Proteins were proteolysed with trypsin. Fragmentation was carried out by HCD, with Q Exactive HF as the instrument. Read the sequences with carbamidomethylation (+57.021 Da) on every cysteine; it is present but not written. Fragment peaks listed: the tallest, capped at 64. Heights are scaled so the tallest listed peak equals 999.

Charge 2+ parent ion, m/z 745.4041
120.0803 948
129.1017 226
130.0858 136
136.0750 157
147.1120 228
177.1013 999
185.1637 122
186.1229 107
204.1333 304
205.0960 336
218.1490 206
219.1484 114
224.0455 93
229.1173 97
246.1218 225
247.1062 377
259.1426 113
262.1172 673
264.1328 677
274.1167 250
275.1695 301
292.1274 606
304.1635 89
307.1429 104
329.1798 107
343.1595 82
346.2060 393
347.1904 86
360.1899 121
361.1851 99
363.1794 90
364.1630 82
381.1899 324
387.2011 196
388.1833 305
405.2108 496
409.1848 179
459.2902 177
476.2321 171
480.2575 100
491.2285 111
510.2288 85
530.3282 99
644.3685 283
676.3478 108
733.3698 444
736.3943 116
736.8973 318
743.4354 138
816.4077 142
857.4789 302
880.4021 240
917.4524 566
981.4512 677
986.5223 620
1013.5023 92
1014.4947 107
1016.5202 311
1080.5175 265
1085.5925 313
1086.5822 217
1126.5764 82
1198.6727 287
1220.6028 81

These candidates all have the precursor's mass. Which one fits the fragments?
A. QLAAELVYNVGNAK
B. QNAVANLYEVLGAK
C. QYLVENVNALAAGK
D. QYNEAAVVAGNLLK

QYLVENVNALAAGK, candidate C. b and y ions matched in the spectrum: 2 for A, 3 for B, 14 for C and 3 for D.

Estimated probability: 99%
Peak identities: 129.10 y1-H2O+; 130.09 y1-NH3+; 136.08 immonium Y; 147.11 y1+; 186.12 y2-H2O+; 204.13 y2+; 229.12 int(VE); 264.13 a2+; 274.12 b2-H2O+; 275.17 y3+; 292.13 b2+; 329.18 y4-NH3+; 343.16 int(VEN); 346.21 y4+; 387.20 b3-H2O+; 388.18 b3-NH3+; 405.21 b3+; 459.29 y5+; 530.33 y6+; 644.37 y7+; 736.39 p-H2O++; 743.44 y8+; 857.48 y9+; 986.52 y10+; 1013.50 b9-H2O+; 1085.59 y11+; 1126.58 b10-H2O+; 1198.67 y12+
Another precursor seems to contribute: GFGFVTM[+15.9949]GSIEEAK, 2+, precursor 744.86. Ions: 205.10 b2+; 218.15 y2+; 262.12 b3+; 347.19 y3+; 409.18 b4+; 476.23 y4+; 676.35 y6+; 733.37 y7+; 880.40 y8+; 981.45 y9+; 1080.52 y10+